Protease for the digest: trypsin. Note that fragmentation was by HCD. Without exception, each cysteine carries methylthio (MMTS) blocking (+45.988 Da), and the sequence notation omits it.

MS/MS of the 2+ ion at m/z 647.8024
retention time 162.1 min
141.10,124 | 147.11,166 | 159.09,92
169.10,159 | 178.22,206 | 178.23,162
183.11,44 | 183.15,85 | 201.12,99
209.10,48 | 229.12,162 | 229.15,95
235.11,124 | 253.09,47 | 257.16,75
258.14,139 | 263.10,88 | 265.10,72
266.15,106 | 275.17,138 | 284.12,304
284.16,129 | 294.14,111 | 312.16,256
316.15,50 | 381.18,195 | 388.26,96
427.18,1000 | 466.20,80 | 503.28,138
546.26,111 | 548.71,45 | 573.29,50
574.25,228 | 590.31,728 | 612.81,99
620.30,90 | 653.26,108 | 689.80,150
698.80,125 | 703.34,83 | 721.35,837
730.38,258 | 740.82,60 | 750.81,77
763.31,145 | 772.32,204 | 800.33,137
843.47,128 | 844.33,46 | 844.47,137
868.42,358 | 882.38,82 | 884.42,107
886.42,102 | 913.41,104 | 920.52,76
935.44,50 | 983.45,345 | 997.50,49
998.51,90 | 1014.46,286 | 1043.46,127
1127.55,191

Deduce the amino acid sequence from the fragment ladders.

Converting the precursor at m/z 647.8024 (2+) to neutral mass gives 1293.590 Da.

Start at 19.018 (water plus a proton) and follow the y series from the C-terminus:
y1 147.11: +128.09 = K
y2 275.17: +128.06 = Q
y3 388.26: +113.09 = L/I
y4 503.28: +115.02 = D
y5 590.31: +87.03 = S
y6 721.35: +131.04 = M
y7 868.42: +147.07 = F
y8 983.45: +115.03 = D
How far from the last y ion to MH+? 311.15 = a gap (residues unknown)

b ladder as read from the N-terminus, with a proton (1.007) as the base:
b 312.16: +311.15 = a gap (residues unknown)
b 427.18: +115.02 = D
b 574.25: +147.07 = F

Result: <gap 311.15>DFMSDLQK, incomplete where a mass is shown. Each L may be isoleucine.

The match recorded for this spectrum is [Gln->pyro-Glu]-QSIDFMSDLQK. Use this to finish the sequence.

[Gln->pyro-Glu]-QSI weighs 311.148, for the gap of 311.15.
Total: 1293.591 Da calculated, 1293.590 Da from the precursor.

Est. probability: 99%
Ions assigned: 147.11 y1; 275.17 y2; 388.26 y3; 503.28 y4; 590.31 y5; 721.35 y6; 868.42 y7; 983.45 y8; 312.16 b3; 427.18 b4; 574.25 b5; 257.16 y2-H2O; 258.14 y2-NH3; 573.29 y5-NH3; 703.34 y6-H2O; 294.14 b3-H2O; 284.16 a3; 546.26 a5; 183.11 int(SI-H2O); 201.12 int(SI); 229.12 int(ID); 235.11 int(DF-CO); 263.10 int(DF); 316.15 int(SID)
Likely interfering peptide: LPDMLNAEIVLGNVQNAK (3+, m/z 647.02): 730.38 y7; 843.47 y8; 884.42 b8; 997.50 b9